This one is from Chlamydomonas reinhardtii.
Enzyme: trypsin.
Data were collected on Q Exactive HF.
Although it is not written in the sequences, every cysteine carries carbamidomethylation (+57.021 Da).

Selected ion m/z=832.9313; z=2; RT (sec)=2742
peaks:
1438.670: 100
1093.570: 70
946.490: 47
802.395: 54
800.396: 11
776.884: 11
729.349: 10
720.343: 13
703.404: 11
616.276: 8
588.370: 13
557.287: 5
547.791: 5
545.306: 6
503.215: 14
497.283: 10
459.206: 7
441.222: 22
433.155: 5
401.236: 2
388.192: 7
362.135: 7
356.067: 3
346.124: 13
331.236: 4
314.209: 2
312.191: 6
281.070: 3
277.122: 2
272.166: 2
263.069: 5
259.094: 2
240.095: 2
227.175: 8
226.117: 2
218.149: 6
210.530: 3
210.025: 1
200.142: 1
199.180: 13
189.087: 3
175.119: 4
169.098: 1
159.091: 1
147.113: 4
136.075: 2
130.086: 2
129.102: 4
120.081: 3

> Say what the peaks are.
y1 +K (147.113), y2 +A (218.149), y3 +I (331.236), y5 +KE (588.370), y6 +D (703.404), y8 +GW (946.490), y9 +F (1093.570), y12 +SEE (1438.670), b2 +IL (227.175), b3 +S (314.209), y1-H2O (129.102), y1-NH3 (130.086), a2 (199.180), int. EE (259.094), int. SEE (346.124), int. LSEE (459.206), imm F (120.081), imm W (159.091)

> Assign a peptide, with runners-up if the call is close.
#1 ILSEEFGWDKEIAK | 99%